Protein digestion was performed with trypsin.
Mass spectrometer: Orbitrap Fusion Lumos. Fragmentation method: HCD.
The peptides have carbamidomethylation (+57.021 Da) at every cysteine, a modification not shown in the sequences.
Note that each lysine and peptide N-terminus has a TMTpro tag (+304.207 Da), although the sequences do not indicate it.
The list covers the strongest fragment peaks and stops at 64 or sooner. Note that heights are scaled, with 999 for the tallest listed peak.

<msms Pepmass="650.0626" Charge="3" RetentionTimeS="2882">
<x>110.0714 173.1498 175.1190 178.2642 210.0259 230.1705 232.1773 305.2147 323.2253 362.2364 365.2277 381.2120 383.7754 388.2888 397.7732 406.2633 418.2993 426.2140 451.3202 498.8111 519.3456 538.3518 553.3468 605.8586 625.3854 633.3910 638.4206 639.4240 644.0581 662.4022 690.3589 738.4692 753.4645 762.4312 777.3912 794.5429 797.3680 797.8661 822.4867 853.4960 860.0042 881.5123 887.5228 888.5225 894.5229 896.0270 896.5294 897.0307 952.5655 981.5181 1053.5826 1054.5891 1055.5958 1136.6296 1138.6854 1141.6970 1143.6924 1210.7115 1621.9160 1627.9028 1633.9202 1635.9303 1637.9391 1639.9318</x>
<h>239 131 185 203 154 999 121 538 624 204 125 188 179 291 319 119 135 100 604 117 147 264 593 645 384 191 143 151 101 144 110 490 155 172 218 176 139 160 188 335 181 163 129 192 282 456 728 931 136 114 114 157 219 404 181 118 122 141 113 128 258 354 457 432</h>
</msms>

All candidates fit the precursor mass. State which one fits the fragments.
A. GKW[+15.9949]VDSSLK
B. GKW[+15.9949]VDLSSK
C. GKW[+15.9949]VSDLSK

Which one? B, GKW[+15.9949]VDLSSK. A count of matched b and y ions gives 10 for A, 13 for B and 8 for C.

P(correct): 90%
Fragment ions: 305.21 is tag ion, 362.24 is b1+, 397.77 is b2++, 451.32 is y1+, 498.81 is b3++, 538.35 is y2+, 605.86 is b5++, 625.39 is y3+, 644.06 is precursor-H2O+++, 662.40 is b6++, 738.47 is y4+, 794.54 is b2+, 853.50 is y5+, 952.57 is y6+, 1136.63 is y7-H2O+, 1210.71 is b5+